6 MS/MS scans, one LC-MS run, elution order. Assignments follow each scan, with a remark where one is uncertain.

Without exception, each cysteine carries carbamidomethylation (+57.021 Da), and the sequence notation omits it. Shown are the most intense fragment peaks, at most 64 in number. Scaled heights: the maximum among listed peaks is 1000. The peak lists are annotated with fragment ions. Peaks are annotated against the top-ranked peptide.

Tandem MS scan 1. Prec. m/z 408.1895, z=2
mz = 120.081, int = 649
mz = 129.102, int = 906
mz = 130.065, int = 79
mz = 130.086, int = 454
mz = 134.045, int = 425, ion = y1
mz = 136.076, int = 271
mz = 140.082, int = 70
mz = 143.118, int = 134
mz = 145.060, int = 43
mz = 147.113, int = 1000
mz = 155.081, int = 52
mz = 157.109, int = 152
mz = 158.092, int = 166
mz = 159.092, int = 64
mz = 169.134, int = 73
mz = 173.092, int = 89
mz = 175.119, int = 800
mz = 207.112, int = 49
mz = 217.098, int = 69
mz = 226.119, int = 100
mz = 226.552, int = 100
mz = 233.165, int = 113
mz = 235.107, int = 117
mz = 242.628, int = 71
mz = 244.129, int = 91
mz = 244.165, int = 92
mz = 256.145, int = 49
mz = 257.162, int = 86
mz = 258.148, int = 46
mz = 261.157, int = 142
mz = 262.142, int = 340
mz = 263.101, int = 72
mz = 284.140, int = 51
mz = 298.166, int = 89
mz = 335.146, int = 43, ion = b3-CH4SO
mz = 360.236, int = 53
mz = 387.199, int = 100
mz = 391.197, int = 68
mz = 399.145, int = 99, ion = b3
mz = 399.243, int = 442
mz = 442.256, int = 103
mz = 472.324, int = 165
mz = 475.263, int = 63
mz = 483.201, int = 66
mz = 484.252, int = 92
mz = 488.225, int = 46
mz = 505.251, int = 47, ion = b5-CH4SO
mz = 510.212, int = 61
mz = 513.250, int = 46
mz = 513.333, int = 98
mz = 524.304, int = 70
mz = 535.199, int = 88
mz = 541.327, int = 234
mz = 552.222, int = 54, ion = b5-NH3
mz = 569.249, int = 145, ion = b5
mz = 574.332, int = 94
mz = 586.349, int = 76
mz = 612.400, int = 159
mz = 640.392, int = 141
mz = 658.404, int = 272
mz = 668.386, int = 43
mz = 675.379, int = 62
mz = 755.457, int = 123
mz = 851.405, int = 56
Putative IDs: {"NM(ox)HIGID": 0.35}

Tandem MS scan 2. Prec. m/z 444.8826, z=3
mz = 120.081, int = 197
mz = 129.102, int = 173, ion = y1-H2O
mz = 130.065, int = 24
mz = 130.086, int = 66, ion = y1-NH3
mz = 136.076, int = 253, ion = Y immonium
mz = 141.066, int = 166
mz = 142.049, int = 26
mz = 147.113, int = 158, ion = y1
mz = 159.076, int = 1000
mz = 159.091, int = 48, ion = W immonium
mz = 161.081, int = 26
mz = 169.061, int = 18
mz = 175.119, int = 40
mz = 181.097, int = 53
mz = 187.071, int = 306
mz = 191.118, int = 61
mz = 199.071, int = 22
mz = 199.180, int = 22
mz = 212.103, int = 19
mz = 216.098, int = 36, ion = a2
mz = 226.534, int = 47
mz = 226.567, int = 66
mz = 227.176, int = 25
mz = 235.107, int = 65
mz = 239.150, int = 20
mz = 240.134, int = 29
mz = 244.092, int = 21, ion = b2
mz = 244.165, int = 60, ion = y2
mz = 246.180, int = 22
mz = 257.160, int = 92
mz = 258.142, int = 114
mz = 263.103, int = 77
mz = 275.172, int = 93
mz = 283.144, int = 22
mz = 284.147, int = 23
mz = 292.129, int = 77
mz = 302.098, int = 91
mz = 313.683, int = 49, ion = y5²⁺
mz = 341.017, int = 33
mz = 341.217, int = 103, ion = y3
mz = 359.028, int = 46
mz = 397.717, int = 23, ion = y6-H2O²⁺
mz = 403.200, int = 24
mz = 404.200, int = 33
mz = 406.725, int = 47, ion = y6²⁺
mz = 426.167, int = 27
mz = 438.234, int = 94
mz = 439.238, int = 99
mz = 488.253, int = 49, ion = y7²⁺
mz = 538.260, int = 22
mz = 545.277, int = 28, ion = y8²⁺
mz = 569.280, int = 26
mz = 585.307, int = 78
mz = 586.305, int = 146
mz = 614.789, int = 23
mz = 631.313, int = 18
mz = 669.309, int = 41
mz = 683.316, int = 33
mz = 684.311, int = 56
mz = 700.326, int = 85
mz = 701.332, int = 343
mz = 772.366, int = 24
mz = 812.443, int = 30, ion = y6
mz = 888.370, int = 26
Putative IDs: {"NENYWREPPK": 0.99}
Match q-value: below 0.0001 | Specificity: one end was not made by the enzyme

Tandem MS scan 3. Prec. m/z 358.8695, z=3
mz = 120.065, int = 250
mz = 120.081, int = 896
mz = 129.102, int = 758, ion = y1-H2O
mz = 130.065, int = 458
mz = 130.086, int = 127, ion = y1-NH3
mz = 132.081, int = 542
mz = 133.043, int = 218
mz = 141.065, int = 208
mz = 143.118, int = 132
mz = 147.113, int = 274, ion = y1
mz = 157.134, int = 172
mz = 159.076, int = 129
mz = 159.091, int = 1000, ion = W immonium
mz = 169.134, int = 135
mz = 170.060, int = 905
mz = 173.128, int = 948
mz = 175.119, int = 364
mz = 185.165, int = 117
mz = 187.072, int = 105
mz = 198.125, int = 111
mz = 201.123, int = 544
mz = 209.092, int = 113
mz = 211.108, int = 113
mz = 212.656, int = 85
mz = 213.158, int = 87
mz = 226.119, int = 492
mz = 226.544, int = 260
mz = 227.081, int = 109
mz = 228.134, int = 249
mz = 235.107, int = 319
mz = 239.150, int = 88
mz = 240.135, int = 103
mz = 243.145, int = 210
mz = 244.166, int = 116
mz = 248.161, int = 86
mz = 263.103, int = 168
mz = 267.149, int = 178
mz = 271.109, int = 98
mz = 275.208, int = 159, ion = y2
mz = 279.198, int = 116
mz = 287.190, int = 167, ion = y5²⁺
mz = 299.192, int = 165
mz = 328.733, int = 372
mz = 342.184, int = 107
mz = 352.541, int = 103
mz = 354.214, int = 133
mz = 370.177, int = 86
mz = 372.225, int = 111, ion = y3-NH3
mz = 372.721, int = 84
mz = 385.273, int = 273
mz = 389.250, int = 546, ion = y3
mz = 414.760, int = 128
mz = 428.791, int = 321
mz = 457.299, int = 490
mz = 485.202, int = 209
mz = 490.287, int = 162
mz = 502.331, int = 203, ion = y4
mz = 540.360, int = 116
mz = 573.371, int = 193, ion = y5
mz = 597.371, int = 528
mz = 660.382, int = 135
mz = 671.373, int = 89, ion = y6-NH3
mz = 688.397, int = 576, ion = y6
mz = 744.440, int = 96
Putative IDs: {"WTVDAINKK": 0.99}
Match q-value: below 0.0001 | Specificity: one end was not made by the enzyme

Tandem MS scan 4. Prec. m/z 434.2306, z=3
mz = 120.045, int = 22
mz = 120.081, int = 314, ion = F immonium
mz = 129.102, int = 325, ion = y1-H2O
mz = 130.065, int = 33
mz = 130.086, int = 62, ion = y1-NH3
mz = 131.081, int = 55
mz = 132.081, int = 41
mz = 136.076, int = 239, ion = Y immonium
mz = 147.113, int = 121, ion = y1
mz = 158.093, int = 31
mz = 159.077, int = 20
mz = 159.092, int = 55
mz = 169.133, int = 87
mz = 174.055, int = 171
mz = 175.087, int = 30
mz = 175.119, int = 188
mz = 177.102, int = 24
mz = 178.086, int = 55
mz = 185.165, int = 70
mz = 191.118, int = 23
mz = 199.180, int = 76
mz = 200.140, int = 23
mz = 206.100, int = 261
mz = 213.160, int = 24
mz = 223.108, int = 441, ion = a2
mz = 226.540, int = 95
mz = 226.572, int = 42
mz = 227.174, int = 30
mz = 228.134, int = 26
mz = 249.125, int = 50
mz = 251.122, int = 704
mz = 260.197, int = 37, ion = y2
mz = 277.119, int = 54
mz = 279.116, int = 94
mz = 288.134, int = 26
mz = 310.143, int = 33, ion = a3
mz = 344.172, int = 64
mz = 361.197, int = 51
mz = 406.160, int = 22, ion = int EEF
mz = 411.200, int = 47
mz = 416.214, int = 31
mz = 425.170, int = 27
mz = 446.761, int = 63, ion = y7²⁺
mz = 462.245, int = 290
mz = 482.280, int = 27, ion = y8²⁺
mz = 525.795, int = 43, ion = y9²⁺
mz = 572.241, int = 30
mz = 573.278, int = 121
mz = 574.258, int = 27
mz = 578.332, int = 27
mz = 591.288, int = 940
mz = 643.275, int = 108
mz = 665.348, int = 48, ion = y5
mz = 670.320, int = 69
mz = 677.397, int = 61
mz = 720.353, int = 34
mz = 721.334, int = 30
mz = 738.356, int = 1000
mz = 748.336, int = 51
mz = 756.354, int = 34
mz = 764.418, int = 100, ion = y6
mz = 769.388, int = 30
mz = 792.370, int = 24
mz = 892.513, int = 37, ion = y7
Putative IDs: {"SYSAKVEEFLK": 0.95}
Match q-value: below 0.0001 | Specificity: one end was not made by the enzyme

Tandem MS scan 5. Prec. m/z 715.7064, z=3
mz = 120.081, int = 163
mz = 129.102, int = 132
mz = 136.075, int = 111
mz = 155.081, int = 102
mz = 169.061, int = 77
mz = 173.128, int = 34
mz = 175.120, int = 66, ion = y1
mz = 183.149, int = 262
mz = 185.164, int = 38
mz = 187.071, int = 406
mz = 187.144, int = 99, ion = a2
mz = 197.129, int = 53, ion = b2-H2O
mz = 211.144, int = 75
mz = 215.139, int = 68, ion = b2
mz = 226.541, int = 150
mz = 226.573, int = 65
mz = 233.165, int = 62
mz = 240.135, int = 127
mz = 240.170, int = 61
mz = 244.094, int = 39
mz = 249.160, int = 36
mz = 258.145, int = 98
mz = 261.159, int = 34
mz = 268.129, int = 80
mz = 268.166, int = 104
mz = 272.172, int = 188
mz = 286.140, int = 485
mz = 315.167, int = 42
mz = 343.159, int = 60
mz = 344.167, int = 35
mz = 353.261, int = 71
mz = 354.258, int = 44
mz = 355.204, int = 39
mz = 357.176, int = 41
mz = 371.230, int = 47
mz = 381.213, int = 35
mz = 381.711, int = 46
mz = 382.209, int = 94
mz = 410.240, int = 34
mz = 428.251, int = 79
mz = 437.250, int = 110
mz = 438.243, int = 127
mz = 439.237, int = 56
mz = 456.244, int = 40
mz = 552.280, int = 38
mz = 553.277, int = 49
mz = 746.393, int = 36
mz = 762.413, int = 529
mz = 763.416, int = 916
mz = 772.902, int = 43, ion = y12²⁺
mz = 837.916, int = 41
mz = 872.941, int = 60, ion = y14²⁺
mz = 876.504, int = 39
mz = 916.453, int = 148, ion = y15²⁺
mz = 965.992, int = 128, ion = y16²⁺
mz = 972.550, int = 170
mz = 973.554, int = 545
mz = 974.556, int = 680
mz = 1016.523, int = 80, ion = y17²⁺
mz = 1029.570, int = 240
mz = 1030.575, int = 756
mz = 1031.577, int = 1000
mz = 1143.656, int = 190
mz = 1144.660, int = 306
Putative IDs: {"ITVSAEELQTIEEELRER": 0.90}
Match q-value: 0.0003 | Specificity: one end was not made by the enzyme

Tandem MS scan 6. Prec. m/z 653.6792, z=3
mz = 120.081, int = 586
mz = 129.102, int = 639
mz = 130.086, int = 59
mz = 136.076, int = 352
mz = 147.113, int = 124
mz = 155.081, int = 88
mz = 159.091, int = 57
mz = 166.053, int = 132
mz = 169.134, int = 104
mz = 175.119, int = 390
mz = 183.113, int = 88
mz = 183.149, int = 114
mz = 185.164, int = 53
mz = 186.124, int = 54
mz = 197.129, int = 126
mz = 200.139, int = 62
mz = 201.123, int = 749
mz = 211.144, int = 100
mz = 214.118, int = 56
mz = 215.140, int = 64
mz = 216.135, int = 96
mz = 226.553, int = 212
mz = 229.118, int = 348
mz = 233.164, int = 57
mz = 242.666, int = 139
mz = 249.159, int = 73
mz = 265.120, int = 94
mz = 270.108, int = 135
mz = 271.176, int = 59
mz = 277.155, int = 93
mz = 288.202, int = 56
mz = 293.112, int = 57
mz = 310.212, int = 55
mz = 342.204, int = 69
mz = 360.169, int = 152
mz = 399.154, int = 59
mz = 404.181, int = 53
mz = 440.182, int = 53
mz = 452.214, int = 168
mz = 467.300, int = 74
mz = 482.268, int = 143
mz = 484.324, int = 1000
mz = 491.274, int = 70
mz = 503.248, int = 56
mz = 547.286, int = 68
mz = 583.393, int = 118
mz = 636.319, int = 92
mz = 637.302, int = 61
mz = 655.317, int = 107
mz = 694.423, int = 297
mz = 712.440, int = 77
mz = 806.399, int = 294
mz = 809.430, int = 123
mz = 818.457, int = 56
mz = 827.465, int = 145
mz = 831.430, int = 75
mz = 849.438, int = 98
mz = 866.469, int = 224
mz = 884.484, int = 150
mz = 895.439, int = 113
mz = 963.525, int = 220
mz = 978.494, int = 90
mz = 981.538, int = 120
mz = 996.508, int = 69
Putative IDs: unknown

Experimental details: The sample derives from Fervidobacterium pennivorans DSM 9078. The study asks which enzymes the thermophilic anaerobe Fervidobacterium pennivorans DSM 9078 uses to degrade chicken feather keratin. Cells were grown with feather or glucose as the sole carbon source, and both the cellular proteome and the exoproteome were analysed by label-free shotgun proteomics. Experimental condition: strain: DSM 9078; genome: CP003260. The peptides result from digestion with trypsin. Instrument used: Orbitrap Exploris 480.